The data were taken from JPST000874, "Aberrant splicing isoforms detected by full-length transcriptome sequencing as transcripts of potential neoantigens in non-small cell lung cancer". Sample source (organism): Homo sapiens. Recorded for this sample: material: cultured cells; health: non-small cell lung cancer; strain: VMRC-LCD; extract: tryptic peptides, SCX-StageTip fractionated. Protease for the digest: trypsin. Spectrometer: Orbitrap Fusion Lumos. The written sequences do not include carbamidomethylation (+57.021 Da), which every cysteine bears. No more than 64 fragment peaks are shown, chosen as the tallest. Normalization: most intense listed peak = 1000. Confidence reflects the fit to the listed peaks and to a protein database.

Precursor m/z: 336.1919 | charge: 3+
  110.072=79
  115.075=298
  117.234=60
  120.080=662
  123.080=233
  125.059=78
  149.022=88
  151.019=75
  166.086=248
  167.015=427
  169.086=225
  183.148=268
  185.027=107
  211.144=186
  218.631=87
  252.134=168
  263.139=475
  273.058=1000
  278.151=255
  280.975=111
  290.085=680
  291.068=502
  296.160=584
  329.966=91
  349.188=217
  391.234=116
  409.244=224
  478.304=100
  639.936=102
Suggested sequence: TQTIITAMK (prob. 90%)
Molecular formula: C43H79N11O14S | Mass error: +1.0 ppm | Explained intensity: 6% | Cleavages seen: 2 of 8 | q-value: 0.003 | Protein: Protein unc-13 homolog C (UNC13C, Q8NB66) | Observed mass: 1005.554 Da | Stretches of unproven order: T1-T6, M8-K9
Peaks accounted for:
  110.072=79 ?
  115.075=298 ?
  117.234=60 ?
  120.080=662 ?
  123.080=233 ?
  125.059=78 ?
  149.022=88 ?
  151.019=75 ?
  166.086=248 ?
  167.015=427 ?
  169.086=225 ?
  183.148=268 ?
  185.027=107 ?
  211.144=186 ?
  218.631=87 ?
  252.134=168 ?
  263.139=475 ?
  273.058=1000 ?
  278.151=255 y2
  280.975=111 ?
  290.085=680 ?
  291.068=502 ?
  296.160=584 ?
  329.966=91 ?
  349.188=217 y3
  391.234=116 ?
  409.244=224 ?
  478.304=100 ?
  639.936=102 ?